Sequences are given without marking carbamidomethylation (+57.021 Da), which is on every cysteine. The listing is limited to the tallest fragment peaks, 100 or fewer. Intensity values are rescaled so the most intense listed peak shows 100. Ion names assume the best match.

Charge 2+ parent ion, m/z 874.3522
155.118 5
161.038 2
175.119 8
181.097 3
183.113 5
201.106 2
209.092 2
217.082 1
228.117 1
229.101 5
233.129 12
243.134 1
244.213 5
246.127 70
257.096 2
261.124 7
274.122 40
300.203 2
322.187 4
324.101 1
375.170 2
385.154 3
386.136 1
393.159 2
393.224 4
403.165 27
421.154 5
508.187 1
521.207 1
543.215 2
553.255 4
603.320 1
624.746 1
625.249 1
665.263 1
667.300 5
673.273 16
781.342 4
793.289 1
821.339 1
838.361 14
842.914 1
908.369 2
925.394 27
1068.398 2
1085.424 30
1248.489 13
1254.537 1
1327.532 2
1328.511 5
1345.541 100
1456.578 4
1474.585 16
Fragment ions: 175.119 = y_1 | 233.129 = PY-CO internal | 243.134 = LE internal | 246.127 = a_2 | 261.124 = PY internal | 274.122 = b_2 | 322.187 = y_2 | 324.101 = YC internal | 375.170 = a_3 | 385.154 = b_3-H2O | 393.224 = y_3 | 403.165 = b_3 | 421.154 = PYC internal | 508.187 = PYCS internal | 543.215 = y_9++ | 553.255 = y_4 | 624.746 = y_10++ | 625.249 = y_10++ isotope | 667.300 = y_5 | 673.273 = y_11++ | 781.342 = y_6 | 821.339 = y_7-NH3 | 838.361 = y_7 | 908.369 = y_8-NH3 | 925.394 = y_8 | 1068.398 = y_9-NH3 | 1085.424 = y_9 | 1248.489 = y_10 | 1327.532 = y_11-H2O | 1328.511 = y_11-NH3 | 1345.541 = y_11 | 1456.578 = y_12-H2O | 1474.585 = y_12
Ranked matches: {"CLEPYCSGNNCAFR": "very strong"}
Mods: only the fixed ones
Chemical formula: C71H106N22O24S3
Theoretical neutral mass: 1746.6912 Da
Precursor error: -0.8 ppm
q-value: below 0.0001
Protein's organism: Entamoeba histolytica
Order taken from the database: C1-L2

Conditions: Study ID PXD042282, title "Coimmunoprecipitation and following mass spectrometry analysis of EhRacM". Origin (species): Entamoeba histolytica HM-1:IMSS. Sample conditions: strain: HM-1:IMSS; material: trophozoites; genotype: empty vector (pEhEx-HA mock); treatment: DSP crosslinking; medium: BIS medium; extract: anti-HA co-immunoprecipitation eluate. Cleavage enzyme: trypsin. The data come from Orbitrap Fusion Lumos.